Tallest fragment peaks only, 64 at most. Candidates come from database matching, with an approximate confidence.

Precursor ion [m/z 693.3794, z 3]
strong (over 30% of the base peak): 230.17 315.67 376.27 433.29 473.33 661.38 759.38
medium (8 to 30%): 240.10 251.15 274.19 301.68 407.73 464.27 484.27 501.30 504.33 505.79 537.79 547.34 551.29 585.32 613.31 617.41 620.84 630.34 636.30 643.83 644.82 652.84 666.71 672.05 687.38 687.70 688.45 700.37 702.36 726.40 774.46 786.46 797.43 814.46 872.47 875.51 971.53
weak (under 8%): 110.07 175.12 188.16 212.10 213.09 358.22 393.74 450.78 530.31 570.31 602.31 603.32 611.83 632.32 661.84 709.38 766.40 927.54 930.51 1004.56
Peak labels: 376.27 y1 +K(tmt), 433.29 y2 +G, 547.34 y3 +N, 661.38 y4 +N, 774.46 y5 +I, 875.51 y6 +T, 1004.56 y7 +E, 501.30 b2 +(tmt)-RD, 251.15 b2 2+, 630.34 b3 +E, 315.67 b3 2+, 814.46 b5 +IA, 407.73 b5 2+, 927.54 b6 +I, 464.27 b6 2+, 537.79 b7 2+ +M(ox), 602.31 b8 2+ +E, 652.84 b9 2+ +T, 709.38 b10 2+ +I, 766.40 b11 2+ +N, 530.31 y3-NH3, 484.27 b2-NH3, 613.31 b3-NH3, 726.40 b4-NH3, 797.43 b5-NH3, 643.83 b9-H2O 2+, 700.37 b10-H2O 2+, 786.46 a5, 672.05 precursor-CH4SO 3+, 687.38 precursor-H2O 3+, 687.70 precursor-NH3 3+, 230.17 cleaved tag
Best candidate: (tmt)-RDEIAIM(ox)ETINNGK(tmt)
ID confidence: 0.99
Also possible: none
Molecular formula: C82[13C]8H154N22[15N]2O29S; Monoisotopic mass: 2077.1243 Da; Intensity explained: 61%; Bonds covered: 11 of 13; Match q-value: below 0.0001; Source protein: 4-trimethylaminobutyraldehyde dehydrogenase (Aldh9a1, Q9JLJ3); Neutral mass: 2077.116 Da

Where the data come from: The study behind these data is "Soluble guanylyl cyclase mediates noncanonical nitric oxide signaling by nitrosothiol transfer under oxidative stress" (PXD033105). Organisms in this study: Mus musculus and Rattus norvegicus. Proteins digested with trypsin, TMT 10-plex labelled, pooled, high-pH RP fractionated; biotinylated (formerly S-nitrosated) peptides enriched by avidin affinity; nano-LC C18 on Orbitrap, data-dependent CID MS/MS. The digestion used trypsin. The experiment used Q Exactive HF as its mass spectrometer.